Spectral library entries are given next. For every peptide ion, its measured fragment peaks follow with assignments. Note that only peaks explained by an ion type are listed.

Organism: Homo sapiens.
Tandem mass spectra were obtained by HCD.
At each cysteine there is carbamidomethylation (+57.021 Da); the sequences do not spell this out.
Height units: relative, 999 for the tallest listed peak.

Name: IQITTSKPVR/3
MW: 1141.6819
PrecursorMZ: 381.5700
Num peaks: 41
158.093 24 y(1)-NH3
169.135 82 int. PV-CO
175.109 38 int. TT-CO
175.121 310 y(1)
185.093 71 int. TT-H2O
186.125 30 y(3) 2+
187.145 150 int. IT-CO
197.130 294 int. PV
198.126 35 int. SK-H2O
203.104 51 int. TT
214.157 215 a(2)
215.141 108 int. IT
216.136 116 int. SK
224.141 105 b(2)-H2O
225.125 201 b(2)-NH3
242.151 232 b(2)
250.173 19 y(4) 2+
274.189 47 y(2)
293.689 52 y(5) 2+
299.176 16 int. TSK-H2O
317.185 16 int. TSK
335.208 67 y(6)-H2O 2+
344.213 164 y(6) 2+
353.232 41 y(3)-H2O
354.215 77 y(3)-NH3
371.243 999 y(3)
385.732 39 y(7)-H2O 2+
394.738 226 y(7) 2+
442.273 23 y(8)-H2O 2+
451.280 98 y(8) 2+
482.315 23 y(4)-NH3
499.339 262 y(4)
506.305 141 y(9)-H2O 2+
506.799 330 y(9)-NH3 2+
568.361 47 y(5)-H2O
586.371 535 y(5)
669.408 47 y(6)-H2O
670.400 46 y(6)-NH3
687.420 675 y(6)
770.454 40 y(7)-H2O
788.468 615 y(7)
How sure: confident, 99%

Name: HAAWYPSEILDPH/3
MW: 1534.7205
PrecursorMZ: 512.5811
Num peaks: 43
110.072 314 immonium H
136.076 196 immonium Y
138.066 18 y(1)-H2O
156.077 408 y(1)
157.097 28 int. PS-CO
159.092 46 immonium W
167.082 79 int. PS-H2O
181.108 58 a(2)
185.092 62 int. PS
199.180 46 int. IL-CO
201.123 15 int. LD-CO
209.103 290 b(2)
227.176 13 int. IL
229.119 11 int. LD
235.119 589 y(2)-H2O
253.130 999 y(2)
258.124 14 int. AW
262.130 145 b(3)-H2O
280.140 161 b(3)
296.124 104 int. PSE-H2O
314.135 102 int. PSE
329.159 20 int. AAW
342.202 19 int. ILD
350.143 16 y(3)-H2O
368.156 71 y(3)
398.185 16 b(7)-H2O 2+
421.190 16 int. AWY
427.220 41 int. PSEI
438.224 102 a(4)
462.703 52 b(8)-H2O 2+
466.219 226 b(4)
481.240 93 y(4)
594.324 98 y(5)
601.288 206 a(5)
611.270 14 b(5)-H2O
629.284 496 b(5)
655.330 79 int. PSEILD
723.362 26 y(6)
795.355 74 b(7)-H2O
810.398 72 y(7)
907.454 23 y(8)
924.397 50 b(8)-H2O
942.410 68 b(8)
How sure: confident, 99%

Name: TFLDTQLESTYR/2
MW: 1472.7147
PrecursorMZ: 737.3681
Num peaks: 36
120.082 165 immonium F
136.076 26 immonium Y
175.120 96 y(1)
199.073 18 int. DT-H2O
212.104 20 int. TQ-H2O
217.083 39 int. DT
221.130 999 a(2)
229.120 36 int. LD
230.115 45 int. TQ
231.115 20 b(2)-H2O
233.167 26 int. FL-CO
249.125 355 b(2)
261.162 26 int. FL
312.157 21 int. LDT-H2O
321.159 26 y(2)-NH3
330.168 25 int. LDT
338.186 51 y(2)
344.199 18 b(3)-H2O
362.210 26 b(3)
376.192 30 y(6)-NH3 2+
422.209 17 y(3)-NH3
439.232 51 y(3)
458.226 17 int. LDTQ
477.239 25 b(4)
509.242 23 y(4)-NH3
526.266 298 y(4)
637.296 49 y(5)-H2O
655.309 291 y(5)
768.394 345 y(6)
878.440 35 y(7)-H2O
896.452 114 y(7)
997.501 260 y(8)
1094.511 59 y(9)-H2O
1112.530 255 y(9)
1207.603 30 y(10)-H2O
1225.615 171 y(10)
How sure: confident, 99%

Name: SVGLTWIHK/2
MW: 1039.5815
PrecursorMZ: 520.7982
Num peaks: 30
110.072 101 immonium H
129.102 64 y(1)-H2O
130.086 39 y(1)-NH3
143.118 58 int. GL-CO
147.113 57 y(1)
159.091 38 immonium W
159.113 999 a(2)
171.113 19 int. GL
187.108 207 b(2)
244.130 137 b(3)
251.150 52 int. IH
260.141 18 int. TW-CO
266.161 137 y(2)-H2O
284.172 276 y(2)
288.134 24 int. TW
342.695 20 y(5) 2+
397.256 84 y(3)
401.220 12 int. LTW
418.742 16 y(7)-H2O 2+
427.748 75 y(7) 2+
437.231 20 int. WIH
458.238 35 int. GLTW
477.281 22 y(8) 2+
538.280 31 int. TWIH
583.336 80 y(4)
666.367 23 y(5)-H2O
684.384 219 y(5)
797.471 45 y(6)
836.477 62 y(7)-H2O
854.488 645 y(7)
How sure: confident, 99%

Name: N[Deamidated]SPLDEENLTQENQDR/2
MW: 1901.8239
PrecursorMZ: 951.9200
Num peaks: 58
175.119 228 y(1)
183.149 280 int. PL-CO
211.144 157 int. PL
245.076 33 int. DE
282.108 129 b(3)-H2O
290.145 92 y(2)
300.119 69 b(3)
326.171 458 int. PLD
374.118 30 int. DEE
385.208 54 a(4)
395.191 27 b(4)-H2O
413.203 88 b(4)
418.204 87 y(3)
455.214 163 int. PLDE
510.219 77 b(5)-H2O
528.231 52 b(5)
532.247 264 y(4)
584.256 182 int. PLDEE
639.263 54 b(6)-H2O
657.272 76 b(6)
661.289 327 y(5)
698.300 111 int. PLDEEN
768.305 40 b(7)-H2O
771.337 33 y(6)-H2O
772.324 59 y(6)-NH3
786.316 62 b(7)
789.348 404 y(6)
841.884 128 y(14)-H2O 2+
842.380 321 y(14)-NH3 2+
850.889 999 y(14) 2+
872.384 44 y(7)-H2O
873.367 54 y(7)-NH3
882.354 27 b(8)-H2O
883.331 32 b(8)-NH3
885.896 25 y(15)-NH3 2+
890.396 934 y(7)
900.361 36 b(8)
943.410 30 parent-NH3 2+
985.464 30 y(8)-H2O
986.453 27 y(8)-NH3
996.423 28 b(9)-NH3
1003.480 345 y(8)
1013.444 82 b(9)
1097.460 24 b(10)-NH3
1100.502 70 y(9)-NH3
1114.491 15 b(10)
1117.524 522 y(9)
1228.557 53 y(10)-H2O
1229.540 39 y(10)-NH3
1246.566 369 y(10)
1357.598 56 y(11)-H2O
1358.592 57 y(11)-NH3
1375.608 333 y(11)
1472.625 53 y(12)-H2O
1473.610 78 y(12)-NH3
1490.635 525 y(12)
1603.720 103 y(13)
1700.768 44 y(14)
How sure: confident, 99%

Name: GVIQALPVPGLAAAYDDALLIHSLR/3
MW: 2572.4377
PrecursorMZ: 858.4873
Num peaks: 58
129.102 56 a(2)
136.075 18 immonium Y
155.081 125 int. PG
157.097 23 b(2)
157.133 19 int. AL-CO
169.134 109 int. PV-CO
172.108 56 int. QA-CO
175.119 37 y(1)
185.128 24 int. AL
197.128 68 int. PV
200.103 78 int. QA
211.144 31 int. LP
242.150 261 int. IQ
268.166 202 int. PGL
270.181 85 b(3)
282.181 47 int. ALP
288.202 19 y(2)
313.187 230 int. IQA
338.183 19 int. IHS
339.203 167 int. PGLA
341.218 154 int. VIQ
351.203 19 int. PVPG
367.235 34 int. VPGL
375.235 105 y(3)
381.250 26 int. ALPV
398.240 21 b(4)
410.240 146 int. QALP
441.281 72 a(5)
451.267 40 b(5)-H2O
452.249 136 b(5)-NH3
453.278 51 y(8)-NH3 2+
464.287 50 int. PVPGL
469.277 234 b(5)
481.275 129 int. PGLAAA
512.294 252 y(4)
535.325 45 int. PVPGLA
554.366 74 a(6)
564.352 43 b(6)-H2O
582.363 107 b(6)
625.378 140 y(5)
738.462 122 y(6)
764.908 33 y(14) 2+
851.546 61 y(7)
889.479 35 y(17)-H2O 2+
889.987 61 y(17)-H2O 2+ 13C
898.489 999 y(17) 2+
922.584 120 y(8)
996.550 179 y(19) 2+
1037.609 130 y(9)
1053.096 82 y(20) 2+
1152.638 165 y(10)
1315.699 287 y(11)
1386.740 222 y(12)
1457.773 174 y(13)
1528.803 109 y(14)
1698.929 19 y(16)
1795.970 73 y(17)
1796.973 98 y(17) 13C
How sure: confident, 99%